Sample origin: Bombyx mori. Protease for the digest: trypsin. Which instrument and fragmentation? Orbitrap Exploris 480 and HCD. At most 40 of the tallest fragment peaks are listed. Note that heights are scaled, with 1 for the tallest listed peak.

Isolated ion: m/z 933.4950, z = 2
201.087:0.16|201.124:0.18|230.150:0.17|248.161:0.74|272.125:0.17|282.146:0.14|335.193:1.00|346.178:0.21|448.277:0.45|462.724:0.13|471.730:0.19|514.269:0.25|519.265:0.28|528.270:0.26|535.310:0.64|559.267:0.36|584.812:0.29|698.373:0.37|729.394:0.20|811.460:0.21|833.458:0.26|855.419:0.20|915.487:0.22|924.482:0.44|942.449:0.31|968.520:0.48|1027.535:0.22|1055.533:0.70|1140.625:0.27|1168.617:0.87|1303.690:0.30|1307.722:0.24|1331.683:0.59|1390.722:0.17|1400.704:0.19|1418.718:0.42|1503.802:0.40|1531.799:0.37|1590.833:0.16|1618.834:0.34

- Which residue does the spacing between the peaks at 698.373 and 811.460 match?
  With a residue mass of 113.084, leucine or isoleucine (L/I) matches the gap of 113.087.

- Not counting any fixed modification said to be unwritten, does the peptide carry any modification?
  Nope.

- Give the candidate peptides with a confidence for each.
    AEAMRPAQSILYSLSTK (almost certain)

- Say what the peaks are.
  b2 (201.087); SI internal (201.124); y2-H2O (230.150); y2 (248.161); b3 (272.125); y3 (335.193); y4 (448.277); b9-H2O(2+) (462.724); b9(2+) (471.730); b10-H2O(2+) (519.265); b10(2+) (528.270); y5 (535.310); b5 (559.267); b11(2+) (584.812); y6 (698.373); y7 (811.460); y15(2+) (833.458); b8 (855.419); prec-H2O(2+) (924.482); b9 (942.449); a10 (1027.535); b10 (1055.533); a11 (1140.625); b11 (1168.617); a12 (1303.690); y12 (1307.722); b12 (1331.683); a13 (1390.722); b13-H2O (1400.704); b13 (1418.718); a14 (1503.802); b14 (1531.799); a15 (1590.833); b15 (1618.834)

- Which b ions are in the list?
  b2, b3, b5, b8, b9, b10, b11, b12, b13, b14 and b15.

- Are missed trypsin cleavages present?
  No.

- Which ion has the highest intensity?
  You are looking at y3 at m/z 335.193, which corresponds to the last 3 residues (STK), charge 1+.